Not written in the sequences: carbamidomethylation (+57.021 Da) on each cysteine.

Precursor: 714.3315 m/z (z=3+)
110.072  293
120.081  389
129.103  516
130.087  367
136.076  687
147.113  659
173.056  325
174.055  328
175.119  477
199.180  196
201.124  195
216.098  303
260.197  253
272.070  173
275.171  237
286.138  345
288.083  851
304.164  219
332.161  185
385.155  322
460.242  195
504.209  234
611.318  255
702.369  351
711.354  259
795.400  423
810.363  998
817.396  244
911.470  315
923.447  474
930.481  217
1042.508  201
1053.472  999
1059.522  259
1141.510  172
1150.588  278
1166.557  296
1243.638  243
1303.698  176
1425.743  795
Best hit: DGDVSQEM[+15.9949]INQIFTEDRK, 90%
Mods: oxidation on M8
Calculated mass: 2139.9743 Da
Precursor error: -0.7 ppm
Share of listed intensity explained: 27%
Backbone bonds with an ion: 5 of 17
Precursor neutral mass: 2139.973 Da
Order not fixed by the main ion series: D1-G2, V4-I9, N10-I12, F13-R17
Peak labels:
110.072  293 unknown
120.081  389 imm(F)
129.103  516 y1-H2O
130.087  367 y1-NH3
136.076  687 unknown
147.113  659 y1
173.056  325 b2
174.055  328 unknown
175.119  477 unknown
199.180  196 unknown
201.124  195 unknown
216.098  303 unknown
260.197  253 unknown
272.070  173 unknown
275.171  237 unknown
286.138  345 unknown
288.083  851 b3
304.164  219 unknown
332.161  185 unknown
385.155  322 unknown
460.242  195 unknown
504.209  234 int. EM[+15.9949]IN
611.318  255 unknown
702.369  351 unknown
711.354  259 unknown
795.400  423 y6
810.363  998 unknown
817.396  244 unknown
911.470  315 unknown
923.447  474 unknown
930.481  217 unknown
1042.508  201 unknown
1053.472  999 unknown
1059.522  259 unknown
1141.510  172 unknown
1150.588  278 y9
1166.557  296 unknown
1243.638  243 unknown
1303.698  176 unknown
1425.743  795 unknown

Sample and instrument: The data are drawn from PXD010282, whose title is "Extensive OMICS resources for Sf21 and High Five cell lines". Organisms in this study: Spodoptera frugiperda and Trichoplusia ni. Sample conditions: strain: Sf21; material: cells; extract: tryptic peptides, high pH reversed-phase prefractionated; method: MaxQuant Andromeda peak list, HCD FTMS. Proteins were cut into peptides with trypsin. Where isotope peaks gave a fragment's charge, it was converted to its singly charged m/z.